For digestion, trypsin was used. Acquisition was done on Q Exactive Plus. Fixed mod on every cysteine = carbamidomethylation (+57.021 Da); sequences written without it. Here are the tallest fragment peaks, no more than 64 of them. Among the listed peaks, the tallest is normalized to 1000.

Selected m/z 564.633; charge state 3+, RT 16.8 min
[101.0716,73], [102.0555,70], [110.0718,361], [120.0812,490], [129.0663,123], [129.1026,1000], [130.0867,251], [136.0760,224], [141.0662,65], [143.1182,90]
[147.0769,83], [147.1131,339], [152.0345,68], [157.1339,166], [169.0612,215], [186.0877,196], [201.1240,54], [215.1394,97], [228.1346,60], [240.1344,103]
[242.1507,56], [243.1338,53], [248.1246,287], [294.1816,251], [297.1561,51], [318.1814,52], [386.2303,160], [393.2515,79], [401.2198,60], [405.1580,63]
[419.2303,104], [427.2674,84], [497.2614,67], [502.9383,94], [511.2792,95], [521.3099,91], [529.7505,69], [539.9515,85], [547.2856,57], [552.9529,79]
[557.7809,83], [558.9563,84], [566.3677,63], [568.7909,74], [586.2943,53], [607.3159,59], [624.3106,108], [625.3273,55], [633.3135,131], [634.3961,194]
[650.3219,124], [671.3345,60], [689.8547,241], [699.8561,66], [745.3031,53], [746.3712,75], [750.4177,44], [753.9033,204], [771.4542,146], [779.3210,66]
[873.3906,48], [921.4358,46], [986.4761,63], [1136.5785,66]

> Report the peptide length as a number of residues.
Residue count: 14.

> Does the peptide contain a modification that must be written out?
Nope.

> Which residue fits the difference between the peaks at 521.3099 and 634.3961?
The difference is 113.0862, which corresponds to leucine or isoleucine (L/I), residue mass 113.0841.

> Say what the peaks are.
{"y_1 +K": 147.1131, "y_2 +F": 294.1816, "y_3 +V": 393.2515, "y_4 +Q": 521.3099, "y_5 +L": 634.3961, "y_6 +H": 771.4542, "y_6(2+)": 386.2303, "y_8(2+) +SY": 511.2792, "y_9 +D": 1136.5785, "y_9(2+)": 568.7909, "y_10(2+) +E": 633.3135, "y_11(2+) +L": 689.8547, "y_12(2+) +K": 753.9033, "y_12(3+)": 502.9383, "b_2 +GQ": 186.0877, "b_4 +KL": 427.2674, "b_6 +ED": 671.3345, "b_8 +SY": 921.4358, "b_9(2+) +H": 529.7505, "b_10(2+) +L": 586.2943, "b_11(2+) +Q": 650.3219, "b_12(2+) +V": 699.8561, "y_1-H2O": 129.1026, "y_1-NH3": 130.0867, "y_10-H2O(2+)": 624.3106, "b_2-NH3": 169.0612, "b_3-NH3": 297.1561, "parent-NH3(3+)": 558.9563, "LE-CO internal": 215.1394, "QV internal": 228.1346, "LQ internal": 242.1507, "LE internal": 243.1338, "Imm-Q": 101.0716, "Imm-E": 102.0555, "Imm-H": 110.0718, "Imm-F": 120.0812, "Imm-Y": 136.0760}

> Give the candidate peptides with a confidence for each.
GQKLEDSYHLQVFK - firm